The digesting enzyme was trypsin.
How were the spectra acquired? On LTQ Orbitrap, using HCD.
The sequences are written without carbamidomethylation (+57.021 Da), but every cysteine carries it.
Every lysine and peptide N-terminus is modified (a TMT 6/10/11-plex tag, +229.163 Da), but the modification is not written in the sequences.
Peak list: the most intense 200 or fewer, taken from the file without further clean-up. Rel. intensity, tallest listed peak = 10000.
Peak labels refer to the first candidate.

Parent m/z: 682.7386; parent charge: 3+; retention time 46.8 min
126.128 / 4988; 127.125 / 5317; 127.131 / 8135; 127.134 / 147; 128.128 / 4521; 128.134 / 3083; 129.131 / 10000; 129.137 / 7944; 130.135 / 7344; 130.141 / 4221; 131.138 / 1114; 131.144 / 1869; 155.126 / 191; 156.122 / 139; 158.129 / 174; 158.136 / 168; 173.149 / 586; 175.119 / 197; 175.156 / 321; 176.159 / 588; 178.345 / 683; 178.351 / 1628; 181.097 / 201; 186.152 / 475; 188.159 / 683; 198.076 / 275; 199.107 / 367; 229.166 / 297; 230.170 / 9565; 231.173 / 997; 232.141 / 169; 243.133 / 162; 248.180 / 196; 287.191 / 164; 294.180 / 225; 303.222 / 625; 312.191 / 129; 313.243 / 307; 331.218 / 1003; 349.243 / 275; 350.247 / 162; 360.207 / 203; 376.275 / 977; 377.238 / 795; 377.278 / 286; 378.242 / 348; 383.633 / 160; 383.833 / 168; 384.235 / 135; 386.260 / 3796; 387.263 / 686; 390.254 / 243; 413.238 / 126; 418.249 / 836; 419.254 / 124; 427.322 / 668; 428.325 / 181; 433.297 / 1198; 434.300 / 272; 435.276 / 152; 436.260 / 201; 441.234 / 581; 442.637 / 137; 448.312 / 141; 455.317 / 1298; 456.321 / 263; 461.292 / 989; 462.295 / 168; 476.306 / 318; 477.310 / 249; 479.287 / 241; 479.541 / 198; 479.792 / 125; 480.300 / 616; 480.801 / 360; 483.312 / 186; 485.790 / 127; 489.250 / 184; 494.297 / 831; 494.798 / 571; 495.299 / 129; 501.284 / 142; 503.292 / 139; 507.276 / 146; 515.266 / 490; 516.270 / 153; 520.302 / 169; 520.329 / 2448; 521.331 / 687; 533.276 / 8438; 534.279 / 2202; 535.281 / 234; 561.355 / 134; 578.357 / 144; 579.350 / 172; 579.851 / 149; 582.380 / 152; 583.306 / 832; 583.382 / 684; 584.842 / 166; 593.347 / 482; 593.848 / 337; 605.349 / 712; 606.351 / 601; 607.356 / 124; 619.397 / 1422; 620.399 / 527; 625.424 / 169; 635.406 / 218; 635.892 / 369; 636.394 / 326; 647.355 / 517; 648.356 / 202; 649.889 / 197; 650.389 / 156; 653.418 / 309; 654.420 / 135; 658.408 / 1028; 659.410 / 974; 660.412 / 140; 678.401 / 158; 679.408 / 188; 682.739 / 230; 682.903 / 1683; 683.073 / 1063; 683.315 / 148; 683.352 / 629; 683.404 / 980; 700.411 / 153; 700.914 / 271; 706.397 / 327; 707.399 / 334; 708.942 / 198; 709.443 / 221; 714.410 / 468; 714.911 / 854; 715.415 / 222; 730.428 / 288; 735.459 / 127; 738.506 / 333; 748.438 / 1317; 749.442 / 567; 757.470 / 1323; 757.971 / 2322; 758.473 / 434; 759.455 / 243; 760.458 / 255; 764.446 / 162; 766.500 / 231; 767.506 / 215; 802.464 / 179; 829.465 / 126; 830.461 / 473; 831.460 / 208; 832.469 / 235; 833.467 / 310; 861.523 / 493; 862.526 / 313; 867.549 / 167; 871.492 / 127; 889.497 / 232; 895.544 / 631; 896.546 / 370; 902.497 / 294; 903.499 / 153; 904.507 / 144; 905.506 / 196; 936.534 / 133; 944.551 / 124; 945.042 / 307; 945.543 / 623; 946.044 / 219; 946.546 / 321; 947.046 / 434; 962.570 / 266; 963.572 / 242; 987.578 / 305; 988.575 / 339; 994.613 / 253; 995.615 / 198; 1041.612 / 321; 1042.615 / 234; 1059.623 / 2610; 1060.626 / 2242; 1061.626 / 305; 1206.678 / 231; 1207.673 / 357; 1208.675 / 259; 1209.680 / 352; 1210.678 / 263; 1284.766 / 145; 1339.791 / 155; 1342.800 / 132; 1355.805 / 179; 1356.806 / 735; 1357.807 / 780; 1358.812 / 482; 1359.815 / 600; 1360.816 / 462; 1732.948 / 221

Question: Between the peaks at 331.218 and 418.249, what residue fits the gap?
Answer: Observed difference: 87.031. Matching residue: serine (S). Residue mass: 87.032.

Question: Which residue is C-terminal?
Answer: Lysine (K).

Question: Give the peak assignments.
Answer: 126.128 [reporter] | 127.125 [reporter] | 127.131 [reporter] | 127.134 [reporter] | 128.128 [reporter] | 128.134 [reporter] | 129.131 [reporter] | 129.137 [reporter] | 130.135 [reporter] | 130.141 [reporter] | 131.138 [reporter] | 131.144 [reporter] | 230.170 [whole tag] | 231.173 [whole tag+i] | 294.180 [internal PTI-H2O] | 303.222 [a1] | 312.191 [internal PTI] | 331.218 [b1] | 376.275 [y1] | 377.278 [y1+i] | 390.254 [a2] | 418.249 [b2] | 419.254 [b2+i] | 433.297 [y2] | 434.300 [y2+i] | 441.234 [internal PTIE] | 494.297 [b5^2] | 494.798 [b5^2+i] | 495.299 [b5^2+2i] | 515.266 [b3-H2O] | 516.270 [b3-H2O+i] | 520.329 [y3] | 521.331 [y3+i] | 533.276 [b3] | 534.279 [b3+i] | 535.281 [b3+2i] | 593.347 [b7^2] | 593.848 [b7^2+i] | 619.397 [y4] | 620.399 [y4+i] | 649.889 [b8^2] | 650.389 [b8^2+i] | 653.418 [internal PKPT] | 654.420 [internal PKPT+i] | 682.739 [precursor^3] | 708.942 [y9^2] | 709.443 [y9^2+i] | 714.410 [b9^2] | 730.428 [y5-H2O] | 748.438 [y5] | 749.442 [y5+i] | 757.470 [y10^2] | 757.971 [y10^2+i] | 758.473 [y10^2+2i] | 766.500 [internal PKPTI] | 767.506 [internal PKPTI+i] | 861.523 [y6] | 862.526 [y6+i] | 895.544 [internal PKPTIE] | 896.546 [internal PKPTIE+i] | 944.551 [y7-H2O] | 945.543 [y7-NH3] | 946.546 [y7-NH3+i] | 962.570 [y7] | 963.572 [y7+i] | 987.578 [b5] | 988.575 [b5+i] | 1041.612 [y8-H2O] | 1042.615 [y8-H2O+i] | 1059.623 [y8] | 1060.626 [y8+i] | 1061.626 [y8+2i]

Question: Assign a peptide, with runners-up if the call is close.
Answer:
1. TSDPKPTIEVSGK (0.99)

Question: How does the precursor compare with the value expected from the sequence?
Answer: With a calculated m/z of 682.7398, the error comes to -1.8 ppm.

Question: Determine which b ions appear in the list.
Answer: b1, b2, b3, b5, b7, b8 and b9.